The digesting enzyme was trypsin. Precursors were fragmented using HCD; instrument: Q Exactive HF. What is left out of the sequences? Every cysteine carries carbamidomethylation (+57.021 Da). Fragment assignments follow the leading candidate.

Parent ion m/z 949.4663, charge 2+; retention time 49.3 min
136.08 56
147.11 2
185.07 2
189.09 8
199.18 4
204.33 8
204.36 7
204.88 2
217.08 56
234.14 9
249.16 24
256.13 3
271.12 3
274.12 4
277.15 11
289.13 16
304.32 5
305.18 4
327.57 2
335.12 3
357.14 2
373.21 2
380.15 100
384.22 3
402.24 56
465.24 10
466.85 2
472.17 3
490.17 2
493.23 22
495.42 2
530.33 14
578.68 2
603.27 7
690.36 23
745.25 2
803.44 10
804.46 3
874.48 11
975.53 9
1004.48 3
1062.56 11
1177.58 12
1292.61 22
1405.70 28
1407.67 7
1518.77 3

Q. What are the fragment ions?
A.
y1: 147.11
y2: 234.14
y3: 305.18
y4: 402.24
y5: 530.33
y6: 690.36
y7: 803.44
y8: 874.48
y9: 975.53
y10: 1062.56
y11: 1177.58
y12: 1292.61
y13: 1405.70
y14: 1518.77
b2: 217.08
b3: 380.15
b4: 493.23
y4-H2O: 384.22
a2: 189.09
a4: 465.24
YI-CO internal: 249.16
PAS internal: 256.13
IC internal: 274.12
YI internal: 277.15
CK internal: 289.13
STAI internal: 373.21
Y immonium: 136.08

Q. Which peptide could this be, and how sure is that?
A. {"SEYILDDSTAICKPASK": "very strong, 99%"}

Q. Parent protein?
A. Transglutaminase (AGAP009099, D2K8K8), residues 209 to 225 (shared; other genes: 1).

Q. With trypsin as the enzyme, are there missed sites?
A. None were missed.

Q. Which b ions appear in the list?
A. b2, b3 and b4.

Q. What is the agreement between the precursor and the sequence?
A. Expected m/z 949.4642; deviation +2.2 ppm.